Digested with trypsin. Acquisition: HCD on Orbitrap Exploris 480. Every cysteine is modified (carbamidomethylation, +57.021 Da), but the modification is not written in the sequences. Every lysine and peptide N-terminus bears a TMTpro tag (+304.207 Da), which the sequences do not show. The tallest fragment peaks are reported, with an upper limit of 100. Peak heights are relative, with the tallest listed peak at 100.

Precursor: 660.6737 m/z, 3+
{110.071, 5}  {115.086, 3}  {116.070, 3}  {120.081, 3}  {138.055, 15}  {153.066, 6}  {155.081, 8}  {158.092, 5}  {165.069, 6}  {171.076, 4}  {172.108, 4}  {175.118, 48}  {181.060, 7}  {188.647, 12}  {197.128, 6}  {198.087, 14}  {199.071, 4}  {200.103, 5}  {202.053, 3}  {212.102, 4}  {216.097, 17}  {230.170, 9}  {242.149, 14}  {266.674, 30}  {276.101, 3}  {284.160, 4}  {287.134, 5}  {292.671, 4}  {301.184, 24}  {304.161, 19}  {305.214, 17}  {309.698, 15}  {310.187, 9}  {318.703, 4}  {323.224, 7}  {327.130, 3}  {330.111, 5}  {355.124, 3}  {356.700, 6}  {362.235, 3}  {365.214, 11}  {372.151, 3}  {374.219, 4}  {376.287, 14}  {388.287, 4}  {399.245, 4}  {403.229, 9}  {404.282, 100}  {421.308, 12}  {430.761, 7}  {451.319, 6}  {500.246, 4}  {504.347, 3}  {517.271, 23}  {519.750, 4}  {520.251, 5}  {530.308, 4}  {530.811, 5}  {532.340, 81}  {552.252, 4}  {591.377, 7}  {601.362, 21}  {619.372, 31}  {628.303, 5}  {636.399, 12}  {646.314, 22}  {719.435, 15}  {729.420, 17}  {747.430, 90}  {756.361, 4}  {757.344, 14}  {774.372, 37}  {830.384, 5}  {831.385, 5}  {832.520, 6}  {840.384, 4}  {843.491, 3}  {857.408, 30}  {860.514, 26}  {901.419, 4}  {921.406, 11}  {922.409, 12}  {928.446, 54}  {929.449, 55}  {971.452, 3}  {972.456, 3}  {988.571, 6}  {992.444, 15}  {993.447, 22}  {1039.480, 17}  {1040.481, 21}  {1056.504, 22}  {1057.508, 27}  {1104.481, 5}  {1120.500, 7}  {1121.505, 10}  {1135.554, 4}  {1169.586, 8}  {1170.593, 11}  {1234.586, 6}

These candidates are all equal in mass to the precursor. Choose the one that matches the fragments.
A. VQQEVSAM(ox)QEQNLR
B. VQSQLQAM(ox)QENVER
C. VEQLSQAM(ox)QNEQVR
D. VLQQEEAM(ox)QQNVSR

Choose B, VQSQLQAM(ox)QENVER.

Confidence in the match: 0.99
Ions assigned:
- y1 +R, 175.12
- y2 +E, 304.16
- y3 +V, 403.23
- y4 +N, 517.27
- y5 +E, 646.31
- y6 +Q, 774.37
- y7 +M(ox), 921.41
- y8 +A, 992.44
- y9 +Q, 1120.50
- b1 +V, 404.28
- b2 +Q, 532.34
- b3 +S, 619.37
- b4 +Q, 747.43
- b5 +L, 860.51
- b6 +Q, 988.57
- y1-NH3, 158.09
- y2-NH3, 287.13
- y4-NH3, 500.25
- y5-H2O, 628.30
- y6-H2O, 756.36
- y6-NH3, 757.34
- y7-CH4SO, 857.41
- y8-CH4SO, 928.45
- y9-CH4SO, 1056.50
- y10-CH4SO, 1169.59
- b3-H2O, 601.36
- b4-H2O, 729.42
- b5-NH3, 843.49
- a1, 376.29
- a2, 504.35
- a3, 591.38
- a4, 719.44
- a5, 832.52
- int(QA-CO), 172.11
- int(QS-H2O), 198.09
- int(QA), 200.10
- int(QS), 216.10
- int(QL), 242.15
- int(M(ox)Q), 276.10
- int(QEN), 372.15
- intact tag, 305.21
- y7 iso1, 922.41
- y8-CH4SO iso1, 929.45
- y9-CH4SO iso1, 1057.51
- y9 iso1, 1121.51
- y10-CH4SO iso1, 1170.59